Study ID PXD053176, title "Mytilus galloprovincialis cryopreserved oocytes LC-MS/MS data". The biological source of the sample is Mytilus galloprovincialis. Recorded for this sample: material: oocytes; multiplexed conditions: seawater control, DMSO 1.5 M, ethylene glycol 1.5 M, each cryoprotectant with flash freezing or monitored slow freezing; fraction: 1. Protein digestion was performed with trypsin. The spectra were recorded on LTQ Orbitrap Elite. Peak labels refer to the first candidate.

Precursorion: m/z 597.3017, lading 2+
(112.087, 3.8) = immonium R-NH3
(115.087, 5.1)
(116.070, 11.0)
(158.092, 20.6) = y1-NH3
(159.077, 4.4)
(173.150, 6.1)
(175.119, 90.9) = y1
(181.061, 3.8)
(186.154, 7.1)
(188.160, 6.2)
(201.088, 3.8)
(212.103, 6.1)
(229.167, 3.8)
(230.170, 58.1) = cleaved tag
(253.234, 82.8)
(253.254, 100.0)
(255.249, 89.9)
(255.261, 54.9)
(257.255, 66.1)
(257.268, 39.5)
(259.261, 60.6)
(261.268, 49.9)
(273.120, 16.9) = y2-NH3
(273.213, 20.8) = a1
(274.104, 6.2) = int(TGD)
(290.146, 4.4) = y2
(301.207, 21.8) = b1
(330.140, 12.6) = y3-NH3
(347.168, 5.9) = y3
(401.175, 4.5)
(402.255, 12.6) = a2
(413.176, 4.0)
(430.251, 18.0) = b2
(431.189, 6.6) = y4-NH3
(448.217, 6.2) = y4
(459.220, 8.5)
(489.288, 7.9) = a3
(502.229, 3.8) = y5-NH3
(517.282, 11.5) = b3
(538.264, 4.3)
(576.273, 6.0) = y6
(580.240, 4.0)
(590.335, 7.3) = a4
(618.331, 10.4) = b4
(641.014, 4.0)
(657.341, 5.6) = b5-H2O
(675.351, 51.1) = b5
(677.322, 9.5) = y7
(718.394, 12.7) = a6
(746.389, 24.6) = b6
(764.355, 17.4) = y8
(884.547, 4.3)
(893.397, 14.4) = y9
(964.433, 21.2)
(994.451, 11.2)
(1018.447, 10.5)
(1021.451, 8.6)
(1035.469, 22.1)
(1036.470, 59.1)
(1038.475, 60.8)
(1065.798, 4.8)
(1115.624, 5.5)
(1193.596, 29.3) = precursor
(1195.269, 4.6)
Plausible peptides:
- [TMT6plex]-AESTGATGDR 99%
Mods: a TMT 6/10/11-plex tag on the N-terminus; Calculated monoisotopic mass: 1192.5887 Da; Precursor error: +0.1 ppm; Matched intensity: 38%; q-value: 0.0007; Protein match: Kinesin-like protein 6 (MGAL_10B076304, A0A8B6FW02)